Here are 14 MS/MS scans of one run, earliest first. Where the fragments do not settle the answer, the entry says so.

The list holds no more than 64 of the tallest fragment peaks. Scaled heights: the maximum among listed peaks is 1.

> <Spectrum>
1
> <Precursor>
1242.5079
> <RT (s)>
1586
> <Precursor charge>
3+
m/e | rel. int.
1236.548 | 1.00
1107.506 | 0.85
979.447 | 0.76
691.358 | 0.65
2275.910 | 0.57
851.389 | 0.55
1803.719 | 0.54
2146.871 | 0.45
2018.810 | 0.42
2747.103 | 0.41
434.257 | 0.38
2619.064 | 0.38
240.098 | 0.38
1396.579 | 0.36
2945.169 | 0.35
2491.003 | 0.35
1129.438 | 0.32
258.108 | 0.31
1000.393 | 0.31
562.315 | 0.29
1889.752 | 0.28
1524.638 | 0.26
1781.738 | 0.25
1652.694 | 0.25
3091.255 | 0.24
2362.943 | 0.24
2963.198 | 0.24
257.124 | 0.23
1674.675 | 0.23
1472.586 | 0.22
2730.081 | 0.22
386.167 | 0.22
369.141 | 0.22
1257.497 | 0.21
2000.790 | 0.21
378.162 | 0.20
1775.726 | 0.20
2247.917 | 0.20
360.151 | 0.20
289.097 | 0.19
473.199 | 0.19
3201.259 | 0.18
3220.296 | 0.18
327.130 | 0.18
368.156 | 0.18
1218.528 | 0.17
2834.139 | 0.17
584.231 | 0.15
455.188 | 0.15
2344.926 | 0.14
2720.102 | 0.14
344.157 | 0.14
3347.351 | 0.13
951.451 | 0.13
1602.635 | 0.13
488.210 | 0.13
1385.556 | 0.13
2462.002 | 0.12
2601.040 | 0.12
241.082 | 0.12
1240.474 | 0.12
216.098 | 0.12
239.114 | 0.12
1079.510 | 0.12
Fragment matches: y4 = 378.16 | b1 = 434.26 | b2 = 562.32 | b3 = 691.36 | b4 = 851.39 | b5 = 979.45 | b6 = 1107.51 | b7 = 1236.55 | b8 = 1396.58 | b9 = 1524.64 | b10 = 1652.69 | b11 = 1803.72 | b13 = 2018.81 | b14 = 2146.87 | b15 = 2275.91 | b16 = 2362.94 | b17 = 2491.00 | b18 = 2619.06 | b21 = 2963.20 | b22 = 3091.26 | b23 = 3220.30 | y4-18 = 360.15 | y5-18 = 488.21 | b7-18 = 1218.53 | b13-18 = 2000.79 | b16-18 = 2344.93 | b18-18 = 2601.04 | b19-18 = 2730.08 | b21-18 = 2945.17 | a5 = 951.45 | a6 = 1079.51 | a11 = 1775.73 | a15 = 2247.92 | internal SQ = 216.10 | internal QE-18 = 240.10 | internal QQ = 257.12 | internal QE = 258.11 | internal C[Carbamidomethyl]Q = 289.10 | internal SQQ = 344.16 | internal QQE-18 = 368.16 | internal QQE = 386.17 | internal SQQE = 473.20
Ranking:
1. [TMTpro]-EQEC[Carbamidomethyl]QQEC[Carbamidomethyl]QQESQQESQQESQQEQQGSS and a sodium ion in place of a proton (+21.982 Da), position not fixed by the fragments (confidence 0.90)
Observed mass: 3724.502 Da

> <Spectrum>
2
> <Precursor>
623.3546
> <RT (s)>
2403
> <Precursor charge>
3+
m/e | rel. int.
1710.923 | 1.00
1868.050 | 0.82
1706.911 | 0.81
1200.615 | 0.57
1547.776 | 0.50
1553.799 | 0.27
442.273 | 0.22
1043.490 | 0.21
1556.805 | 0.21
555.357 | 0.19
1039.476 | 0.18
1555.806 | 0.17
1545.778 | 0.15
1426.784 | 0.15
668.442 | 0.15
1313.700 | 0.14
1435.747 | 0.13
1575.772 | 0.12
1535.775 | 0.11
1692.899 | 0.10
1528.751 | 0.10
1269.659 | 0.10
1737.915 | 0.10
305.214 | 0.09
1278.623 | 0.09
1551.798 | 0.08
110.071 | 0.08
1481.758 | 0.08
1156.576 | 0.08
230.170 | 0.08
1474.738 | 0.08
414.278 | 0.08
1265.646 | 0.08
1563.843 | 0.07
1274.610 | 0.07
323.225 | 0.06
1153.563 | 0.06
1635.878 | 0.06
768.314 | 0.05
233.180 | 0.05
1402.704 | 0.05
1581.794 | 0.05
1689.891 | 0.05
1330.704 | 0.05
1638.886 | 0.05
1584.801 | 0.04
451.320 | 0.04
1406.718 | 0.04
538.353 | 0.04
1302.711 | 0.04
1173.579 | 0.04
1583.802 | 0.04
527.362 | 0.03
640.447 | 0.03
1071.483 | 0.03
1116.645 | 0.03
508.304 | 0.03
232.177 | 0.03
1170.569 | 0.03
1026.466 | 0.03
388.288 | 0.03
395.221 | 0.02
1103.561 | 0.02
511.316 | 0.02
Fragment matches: y1 = 451.32 | y2 = 538.35 | y8 = 1103.56 | y9 = 1200.62 | y10 = 1313.70 | y11 = 1426.78 | b1 = 442.27 | b2 = 555.36 | b3 = 668.44 | b10 = 1330.70 | a1 = 414.28 | a2 = 527.36 | a3 = 640.45 | a10 = 1302.71 | parent = 1868.05 | imm. H = 110.07 | whole tag = 305.21
Ranking:
1. [TMTpro]-HLIPAANTGESK[TMTpro] with a sodium ion in place of a proton (+21.982 Da); the site is not settled (confidence 0.90)
Observed mass: 1867.042 Da

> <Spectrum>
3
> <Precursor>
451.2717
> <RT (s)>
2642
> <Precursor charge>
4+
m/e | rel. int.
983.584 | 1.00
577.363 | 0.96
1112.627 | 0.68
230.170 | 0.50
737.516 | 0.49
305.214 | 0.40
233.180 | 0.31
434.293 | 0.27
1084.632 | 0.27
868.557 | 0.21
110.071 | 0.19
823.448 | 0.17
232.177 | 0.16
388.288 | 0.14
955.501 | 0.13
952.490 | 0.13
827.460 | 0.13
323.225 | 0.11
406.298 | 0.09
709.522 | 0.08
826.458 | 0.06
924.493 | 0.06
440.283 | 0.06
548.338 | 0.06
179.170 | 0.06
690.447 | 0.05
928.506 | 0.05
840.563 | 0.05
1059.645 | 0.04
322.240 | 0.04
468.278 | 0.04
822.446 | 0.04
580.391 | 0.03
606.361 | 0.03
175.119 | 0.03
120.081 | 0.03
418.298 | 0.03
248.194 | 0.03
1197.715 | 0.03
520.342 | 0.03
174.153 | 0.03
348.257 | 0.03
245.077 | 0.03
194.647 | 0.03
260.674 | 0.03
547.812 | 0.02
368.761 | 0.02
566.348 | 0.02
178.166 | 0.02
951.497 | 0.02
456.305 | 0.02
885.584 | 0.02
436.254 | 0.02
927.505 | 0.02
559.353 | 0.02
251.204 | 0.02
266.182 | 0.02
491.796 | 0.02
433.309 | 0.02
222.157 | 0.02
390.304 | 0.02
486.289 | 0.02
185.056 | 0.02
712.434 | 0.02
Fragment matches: y2 = 520.34 | y2^2+ = 260.67 | y3 = 577.36 | y4 = 690.45 | b1 = 737.52 | b2 = 868.56 | b3 = 983.58 | b4 = 1112.63 | y1-18 = 433.31 | y1-17 = 434.29 | y3-18 = 559.35 | b4-18^2+ = 547.81 | a1 = 709.52 | a2 = 840.56 | a4 = 1084.63 | internal DE = 245.08 | whole tag = 305.21
Ranking:
1. [TMTpro]-K[TMTpro]MDELGS[Dehydrated]K[TMTpro] (confidence 0.90)
Chemical formula: C61[13C]21H139N13[15N]6O22S
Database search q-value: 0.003
Observed mass: 1801.058 Da

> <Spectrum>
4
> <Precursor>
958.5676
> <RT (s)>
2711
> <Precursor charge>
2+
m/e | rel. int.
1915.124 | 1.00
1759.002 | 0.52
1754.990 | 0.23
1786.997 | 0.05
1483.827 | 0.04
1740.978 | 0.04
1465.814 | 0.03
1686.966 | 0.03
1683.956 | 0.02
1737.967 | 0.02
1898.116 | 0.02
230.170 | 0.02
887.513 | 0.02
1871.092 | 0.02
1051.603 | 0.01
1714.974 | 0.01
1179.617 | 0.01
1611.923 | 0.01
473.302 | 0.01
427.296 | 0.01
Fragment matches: y5 = 887.51 | y7 = 1179.62 | b7 = 1465.81
Ranking:
1. [TMTpro]-K[TMTpro]YEATLEK[TMTpro] plus a sodium ion in place of a proton (+21.982 Da), site not determined (confidence 0.40)
2. anything else (confidence 0.60)
Observed mass: 1915.121 Da

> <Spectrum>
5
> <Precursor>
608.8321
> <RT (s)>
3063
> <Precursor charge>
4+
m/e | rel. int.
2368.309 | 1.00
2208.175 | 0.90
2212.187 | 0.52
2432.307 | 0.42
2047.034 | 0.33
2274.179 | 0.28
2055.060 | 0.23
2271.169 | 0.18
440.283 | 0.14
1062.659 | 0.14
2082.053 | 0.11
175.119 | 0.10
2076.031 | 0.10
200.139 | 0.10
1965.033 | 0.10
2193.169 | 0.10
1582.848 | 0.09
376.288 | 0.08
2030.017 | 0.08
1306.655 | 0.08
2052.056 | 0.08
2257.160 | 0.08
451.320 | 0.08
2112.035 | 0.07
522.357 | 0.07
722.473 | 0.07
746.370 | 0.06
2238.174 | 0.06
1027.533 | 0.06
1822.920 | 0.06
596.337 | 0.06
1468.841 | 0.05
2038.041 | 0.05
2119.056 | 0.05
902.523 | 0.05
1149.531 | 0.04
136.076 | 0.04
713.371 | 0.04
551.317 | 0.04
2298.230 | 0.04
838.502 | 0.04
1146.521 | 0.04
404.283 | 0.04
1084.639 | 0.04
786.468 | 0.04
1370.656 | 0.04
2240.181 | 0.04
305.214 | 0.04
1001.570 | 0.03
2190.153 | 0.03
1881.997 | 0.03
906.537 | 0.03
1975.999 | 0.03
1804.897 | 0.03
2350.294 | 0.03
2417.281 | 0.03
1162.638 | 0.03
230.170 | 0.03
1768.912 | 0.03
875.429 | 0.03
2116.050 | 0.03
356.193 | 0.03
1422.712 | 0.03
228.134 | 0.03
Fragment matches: y1 = 175.12 | y7 = 1062.66 | y14 = 1768.91 | y15 = 1882.00 | b1 = 404.28 | b2 = 551.32 | b10 = 1370.66 | y16-64 = 1965.03 | b10-64 = 1306.66 | b16-18 = 2240.18 | a1 = 376.29 | parent = 2432.31 | whole tag = 305.21
Ranking:
1. [TMTpro]-VM[Oxidation]LGETNPADSK[TMTpro]PGTIR with a sodium ion in place of a proton (+21.982 Da); the site is not settled (confidence 0.35)
2. anything else (confidence 0.65)
Observed mass: 2431.299 Da

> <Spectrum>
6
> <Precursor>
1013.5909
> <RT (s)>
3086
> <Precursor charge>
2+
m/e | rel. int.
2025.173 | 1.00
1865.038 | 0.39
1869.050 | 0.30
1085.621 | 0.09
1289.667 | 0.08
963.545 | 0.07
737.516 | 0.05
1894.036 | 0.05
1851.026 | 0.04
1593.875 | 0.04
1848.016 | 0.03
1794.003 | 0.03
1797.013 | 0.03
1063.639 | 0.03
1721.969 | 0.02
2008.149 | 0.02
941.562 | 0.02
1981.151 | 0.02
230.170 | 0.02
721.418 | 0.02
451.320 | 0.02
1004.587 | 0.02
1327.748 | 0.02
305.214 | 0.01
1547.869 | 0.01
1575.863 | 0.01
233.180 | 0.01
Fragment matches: y1 = 451.32 | y5 = 941.56 | y8 = 1289.67 | b1 = 737.52 | b4 = 1085.62 | b6 = 1327.75 | b8 = 1575.86 | a8 = 1547.87 | parent-18^2+ = 1004.59 | whole tag = 305.21
Ranking:
1. [TMTpro]-K[TMTpro]PNDIETFK[TMTpro] + a sodium ion in place of a proton (+21.982 Da) (site open) (confidence 0.40)
2. anything else (confidence 0.60)
Observed mass: 2025.167 Da

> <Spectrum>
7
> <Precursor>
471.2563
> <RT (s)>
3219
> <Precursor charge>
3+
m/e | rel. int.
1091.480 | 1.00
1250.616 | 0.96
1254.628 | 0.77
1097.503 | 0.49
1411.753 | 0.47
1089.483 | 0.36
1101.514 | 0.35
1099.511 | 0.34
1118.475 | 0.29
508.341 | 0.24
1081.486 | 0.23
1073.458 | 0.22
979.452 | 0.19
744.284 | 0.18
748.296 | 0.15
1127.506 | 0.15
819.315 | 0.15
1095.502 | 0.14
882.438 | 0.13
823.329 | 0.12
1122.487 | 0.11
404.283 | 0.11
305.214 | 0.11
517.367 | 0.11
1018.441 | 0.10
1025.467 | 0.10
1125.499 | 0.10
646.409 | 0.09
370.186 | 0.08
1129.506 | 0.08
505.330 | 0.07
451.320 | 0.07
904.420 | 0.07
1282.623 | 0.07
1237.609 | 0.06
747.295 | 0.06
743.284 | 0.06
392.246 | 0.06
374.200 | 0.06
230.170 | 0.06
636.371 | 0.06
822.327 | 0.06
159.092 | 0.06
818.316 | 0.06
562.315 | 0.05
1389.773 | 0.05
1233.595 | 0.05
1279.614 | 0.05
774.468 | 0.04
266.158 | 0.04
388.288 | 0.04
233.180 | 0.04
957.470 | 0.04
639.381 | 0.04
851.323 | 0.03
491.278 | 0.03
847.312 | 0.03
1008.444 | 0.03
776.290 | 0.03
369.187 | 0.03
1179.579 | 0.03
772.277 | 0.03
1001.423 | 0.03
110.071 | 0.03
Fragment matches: y1 = 451.32 | y2 = 508.34 | b1 = 392.25 | b2 = 505.33 | b3 = 636.37 | b5 = 904.42 | parent = 1411.75 | whole tag = 305.21
Ranking:
1. [TMTpro]-SIMMDGK[TMTpro], carrying a sodium ion in place of a proton (+21.982 Da) at an undetermined site (confidence 0.40)
2. anything else (confidence 0.60)
Observed mass: 1410.747 Da

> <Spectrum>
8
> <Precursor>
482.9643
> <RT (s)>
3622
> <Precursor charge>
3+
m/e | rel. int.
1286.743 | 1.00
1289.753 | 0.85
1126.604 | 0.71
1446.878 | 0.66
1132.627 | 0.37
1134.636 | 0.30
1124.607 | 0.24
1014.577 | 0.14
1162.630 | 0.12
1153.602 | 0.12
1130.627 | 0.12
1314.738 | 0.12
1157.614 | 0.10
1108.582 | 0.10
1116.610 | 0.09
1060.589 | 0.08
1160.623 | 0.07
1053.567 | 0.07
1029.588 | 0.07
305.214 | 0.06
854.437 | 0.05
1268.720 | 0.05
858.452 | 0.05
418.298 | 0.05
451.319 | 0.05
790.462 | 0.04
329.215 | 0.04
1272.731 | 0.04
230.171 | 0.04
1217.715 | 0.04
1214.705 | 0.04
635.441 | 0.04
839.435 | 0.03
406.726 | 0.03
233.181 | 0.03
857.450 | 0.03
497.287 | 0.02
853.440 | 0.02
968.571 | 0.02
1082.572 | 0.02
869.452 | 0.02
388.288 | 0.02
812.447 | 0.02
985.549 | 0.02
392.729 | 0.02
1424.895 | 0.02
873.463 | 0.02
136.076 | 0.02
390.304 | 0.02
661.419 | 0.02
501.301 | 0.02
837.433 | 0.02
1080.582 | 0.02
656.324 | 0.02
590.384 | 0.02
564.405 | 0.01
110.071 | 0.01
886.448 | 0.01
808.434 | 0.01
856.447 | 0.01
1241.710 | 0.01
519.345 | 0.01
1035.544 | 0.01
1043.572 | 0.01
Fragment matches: y1 = 451.32 | y2 = 564.41 | y3 = 635.44 | y7 = 1029.59 | b1 = 418.30 | b2 = 519.35 | b3 = 590.38 | b4 = 661.42 | b5 = 812.45 | a1 = 390.30 | parent = 1446.88 | whole tag = 305.21
Ranking:
1. [TMTpro]-ITAAEALK[TMTpro] with a sodium ion in place of a proton (+21.982 Da) (unlocalised) (confidence 0.40)
2. anything else (confidence 0.60)
Observed mass: 1445.871 Da

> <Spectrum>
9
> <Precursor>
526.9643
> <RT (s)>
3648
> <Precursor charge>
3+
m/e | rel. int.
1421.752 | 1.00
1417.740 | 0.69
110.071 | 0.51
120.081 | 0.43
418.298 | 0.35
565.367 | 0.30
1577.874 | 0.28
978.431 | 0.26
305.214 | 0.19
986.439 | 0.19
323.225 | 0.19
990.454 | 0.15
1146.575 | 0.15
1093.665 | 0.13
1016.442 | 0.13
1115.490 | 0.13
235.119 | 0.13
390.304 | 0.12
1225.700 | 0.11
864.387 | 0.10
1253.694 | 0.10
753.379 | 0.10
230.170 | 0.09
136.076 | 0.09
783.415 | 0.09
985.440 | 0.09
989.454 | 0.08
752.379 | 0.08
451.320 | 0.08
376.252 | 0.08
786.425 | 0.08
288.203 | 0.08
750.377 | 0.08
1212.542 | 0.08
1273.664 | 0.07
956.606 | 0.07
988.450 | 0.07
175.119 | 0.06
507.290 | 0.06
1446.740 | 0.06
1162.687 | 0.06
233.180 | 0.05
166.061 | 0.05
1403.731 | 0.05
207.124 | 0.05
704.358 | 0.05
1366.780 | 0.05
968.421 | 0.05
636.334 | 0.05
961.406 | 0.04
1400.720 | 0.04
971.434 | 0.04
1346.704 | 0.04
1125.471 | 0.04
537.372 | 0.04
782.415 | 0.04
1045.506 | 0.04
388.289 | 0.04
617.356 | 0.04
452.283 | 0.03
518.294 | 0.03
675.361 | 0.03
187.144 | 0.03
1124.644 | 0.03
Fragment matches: -
Ranking: unidentified
Observed mass: 1577.871 Da

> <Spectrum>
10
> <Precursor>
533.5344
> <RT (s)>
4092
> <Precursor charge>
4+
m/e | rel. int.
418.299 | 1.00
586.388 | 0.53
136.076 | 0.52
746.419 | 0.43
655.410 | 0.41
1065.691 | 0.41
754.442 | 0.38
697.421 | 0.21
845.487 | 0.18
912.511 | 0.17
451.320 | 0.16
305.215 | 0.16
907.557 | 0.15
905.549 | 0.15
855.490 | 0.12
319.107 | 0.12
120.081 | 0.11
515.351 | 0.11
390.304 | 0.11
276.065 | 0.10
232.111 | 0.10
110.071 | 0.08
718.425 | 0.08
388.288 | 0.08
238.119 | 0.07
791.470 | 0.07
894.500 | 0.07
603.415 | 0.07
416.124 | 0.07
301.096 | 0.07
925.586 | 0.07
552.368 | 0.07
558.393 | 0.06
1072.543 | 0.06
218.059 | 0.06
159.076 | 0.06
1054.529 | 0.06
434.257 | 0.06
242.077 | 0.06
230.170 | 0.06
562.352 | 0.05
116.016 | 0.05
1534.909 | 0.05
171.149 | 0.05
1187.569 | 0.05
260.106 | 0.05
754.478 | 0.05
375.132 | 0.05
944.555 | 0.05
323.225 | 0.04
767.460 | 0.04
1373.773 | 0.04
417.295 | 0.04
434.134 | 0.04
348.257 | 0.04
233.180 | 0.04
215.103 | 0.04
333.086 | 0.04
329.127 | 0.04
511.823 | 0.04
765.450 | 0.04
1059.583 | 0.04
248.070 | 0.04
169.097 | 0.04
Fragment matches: y1 = 451.32 | y3 = 697.42 | y4 = 754.44 | y5 = 855.49 | y6 = 912.51 | y7 = 1072.54 | y8 = 1187.57 | b1 = 418.30 | b2 = 515.35 | b3 = 586.39 | b4 = 746.42 | b5 = 845.49 | b6 = 944.56 | b7 = 1059.58 | y6-18 = 894.50 | y7-18 = 1054.53 | a1 = 390.30 | a3 = 558.39 | a4 = 718.43 | internal GT = 159.08 | internal PA = 169.10 | internal VD = 215.10 | internal C[Carbamidomethyl]G = 218.06 | internal C[Carbamidomethyl]V-28 = 232.11 | internal DC[Carbamidomethyl]-28 = 248.07 | internal C[Carbamidomethyl]V = 260.11 | internal DC[Carbamidomethyl] = 276.07 | internal C[Carbamidomethyl]GT-18 = 301.10 | internal C[Carbamidomethyl]GT = 319.11 | internal PAC[Carbamidomethyl] = 329.13 | internal DC[Carbamidomethyl]G = 333.09 | internal VDC[Carbamidomethyl] = 375.13 | internal DC[Carbamidomethyl]GT = 434.13 | imm. Y = 136.08 | whole tag = 305.22
Ranking:
1. [TMTpro]-LPAC[Carbamidomethyl]VVDC[Carbamidomethyl]GTGYT[Dehydrated]K[TMTpro] (confidence 0.50)
2. anything else (confidence 0.50)
Observed mass: 2130.108 Da

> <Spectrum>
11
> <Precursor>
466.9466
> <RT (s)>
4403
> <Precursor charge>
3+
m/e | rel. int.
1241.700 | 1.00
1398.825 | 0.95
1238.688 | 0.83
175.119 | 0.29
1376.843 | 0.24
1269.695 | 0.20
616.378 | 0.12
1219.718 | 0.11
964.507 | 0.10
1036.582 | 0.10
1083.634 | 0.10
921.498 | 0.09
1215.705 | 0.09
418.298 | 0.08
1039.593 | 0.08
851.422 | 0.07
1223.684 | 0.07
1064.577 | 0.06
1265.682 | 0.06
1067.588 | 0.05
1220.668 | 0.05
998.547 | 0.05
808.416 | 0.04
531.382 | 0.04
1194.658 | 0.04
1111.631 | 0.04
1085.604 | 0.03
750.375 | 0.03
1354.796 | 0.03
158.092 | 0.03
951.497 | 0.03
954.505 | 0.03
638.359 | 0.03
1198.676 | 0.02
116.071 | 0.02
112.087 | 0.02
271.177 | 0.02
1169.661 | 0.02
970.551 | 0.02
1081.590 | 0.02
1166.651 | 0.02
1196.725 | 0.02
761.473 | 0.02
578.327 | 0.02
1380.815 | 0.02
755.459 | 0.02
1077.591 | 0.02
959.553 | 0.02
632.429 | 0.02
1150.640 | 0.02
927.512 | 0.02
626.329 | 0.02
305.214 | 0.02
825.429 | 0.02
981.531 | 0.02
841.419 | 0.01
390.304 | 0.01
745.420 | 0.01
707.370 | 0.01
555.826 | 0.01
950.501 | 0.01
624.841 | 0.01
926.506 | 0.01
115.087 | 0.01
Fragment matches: y1 = 175.12 | y6 = 616.38 | y9 = 981.53 | b1 = 418.30 | b2 = 531.38 | b3 = 632.43 | b7 = 998.55 | b8 = 1111.63 | y1-17 = 158.09 | y2-17 = 271.18 | y7-17 = 750.38 | y8-17 = 851.42 | y9-17 = 964.51 | a1 = 390.30 | a7 = 970.55 | a8 = 1083.63 | parent = 1398.83 | imm. R-17 = 112.09 | whole tag = 305.21
Ranking:
1. [TMTpro]-IITEGASILR with a sodium ion in place of a proton (+21.982 Da); the site is not settled (confidence 0.90)
Observed mass: 1397.818 Da

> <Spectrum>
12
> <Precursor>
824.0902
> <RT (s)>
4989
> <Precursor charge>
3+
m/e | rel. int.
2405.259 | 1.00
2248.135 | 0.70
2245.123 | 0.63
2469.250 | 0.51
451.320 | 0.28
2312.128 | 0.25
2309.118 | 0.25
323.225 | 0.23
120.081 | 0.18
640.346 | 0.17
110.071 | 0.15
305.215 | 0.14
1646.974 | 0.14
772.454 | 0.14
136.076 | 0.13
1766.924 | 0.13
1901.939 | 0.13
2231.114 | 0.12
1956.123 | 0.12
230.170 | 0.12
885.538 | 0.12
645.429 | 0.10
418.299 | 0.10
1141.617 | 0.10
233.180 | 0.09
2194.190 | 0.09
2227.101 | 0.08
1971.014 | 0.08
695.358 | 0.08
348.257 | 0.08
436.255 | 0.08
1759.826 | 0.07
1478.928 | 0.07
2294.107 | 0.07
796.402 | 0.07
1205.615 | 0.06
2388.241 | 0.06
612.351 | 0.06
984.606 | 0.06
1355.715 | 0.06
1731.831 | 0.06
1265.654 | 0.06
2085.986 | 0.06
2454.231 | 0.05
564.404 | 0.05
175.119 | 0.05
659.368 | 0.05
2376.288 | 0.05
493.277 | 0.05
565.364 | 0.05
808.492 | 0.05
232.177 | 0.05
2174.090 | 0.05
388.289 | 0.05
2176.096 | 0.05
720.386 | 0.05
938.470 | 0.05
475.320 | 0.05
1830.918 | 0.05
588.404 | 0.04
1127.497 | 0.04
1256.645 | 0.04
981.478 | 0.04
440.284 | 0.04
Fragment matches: -
Ranking: unassigned
Observed mass: 2469.249 Da

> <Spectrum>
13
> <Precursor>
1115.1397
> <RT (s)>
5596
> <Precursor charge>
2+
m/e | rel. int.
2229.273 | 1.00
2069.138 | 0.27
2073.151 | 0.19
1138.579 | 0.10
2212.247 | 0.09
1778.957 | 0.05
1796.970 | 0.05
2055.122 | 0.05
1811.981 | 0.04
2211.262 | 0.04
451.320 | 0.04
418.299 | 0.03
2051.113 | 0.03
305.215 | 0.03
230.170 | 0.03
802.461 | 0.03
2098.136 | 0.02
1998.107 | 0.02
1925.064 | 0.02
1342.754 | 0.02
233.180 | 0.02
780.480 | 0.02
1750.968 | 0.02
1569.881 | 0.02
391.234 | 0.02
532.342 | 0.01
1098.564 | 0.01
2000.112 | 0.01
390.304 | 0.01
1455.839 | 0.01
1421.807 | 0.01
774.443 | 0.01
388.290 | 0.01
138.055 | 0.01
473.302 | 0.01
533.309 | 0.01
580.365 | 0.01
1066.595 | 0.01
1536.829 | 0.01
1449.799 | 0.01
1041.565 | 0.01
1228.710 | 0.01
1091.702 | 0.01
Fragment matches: y1 = 451.32 | y2 = 580.37 | y4 = 780.48 | y7 = 1091.70 | y8 = 1228.71 | y9 = 1342.75 | y10 = 1455.84 | y11 = 1569.88 | y13 = 1811.98 | b1 = 418.30 | b2 = 532.34 | b4 = 774.44 | b7 = 1138.58 | b10 = 1449.80 | b11 = 1536.83 | b13 = 1778.96 | a1 = 390.30 | a10 = 1421.81 | a13 = 1750.97 | parent = 2229.27 | whole tag = 305.22
Ranking:
1. [TMTpro]-LNQNLNDVLVSLEK[TMTpro] with a sodium ion in place of a proton (+21.982 Da); the site is not settled (confidence 0.90)
Observed mass: 2228.265 Da

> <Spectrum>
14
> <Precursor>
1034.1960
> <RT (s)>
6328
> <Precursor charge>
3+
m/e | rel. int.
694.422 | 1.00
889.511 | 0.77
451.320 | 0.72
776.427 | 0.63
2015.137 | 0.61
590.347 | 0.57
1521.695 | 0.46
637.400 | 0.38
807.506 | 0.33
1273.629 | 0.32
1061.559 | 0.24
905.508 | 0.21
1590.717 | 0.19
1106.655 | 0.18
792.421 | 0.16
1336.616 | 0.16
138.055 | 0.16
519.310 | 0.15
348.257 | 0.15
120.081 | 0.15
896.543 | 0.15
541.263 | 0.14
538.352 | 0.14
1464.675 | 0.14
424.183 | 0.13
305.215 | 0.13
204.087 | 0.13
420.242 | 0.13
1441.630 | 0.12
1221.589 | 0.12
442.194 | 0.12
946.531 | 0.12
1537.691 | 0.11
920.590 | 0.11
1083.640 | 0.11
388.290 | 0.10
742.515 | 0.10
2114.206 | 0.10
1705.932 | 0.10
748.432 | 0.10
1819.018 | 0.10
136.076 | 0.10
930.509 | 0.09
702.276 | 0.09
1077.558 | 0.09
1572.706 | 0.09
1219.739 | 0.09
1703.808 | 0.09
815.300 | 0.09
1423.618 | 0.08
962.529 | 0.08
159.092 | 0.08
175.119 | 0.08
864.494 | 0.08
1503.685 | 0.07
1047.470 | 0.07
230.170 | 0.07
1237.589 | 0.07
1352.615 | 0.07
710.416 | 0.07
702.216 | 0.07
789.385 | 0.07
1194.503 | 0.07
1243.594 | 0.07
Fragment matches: -
Ranking: no confident match
Observed mass: 3099.566 Da

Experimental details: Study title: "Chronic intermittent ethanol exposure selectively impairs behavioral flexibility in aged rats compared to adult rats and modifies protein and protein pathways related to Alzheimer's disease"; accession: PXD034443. Organism: Rattus norvegicus. Protease: trypsin. Mass spectrometer used: Q Exactive HF.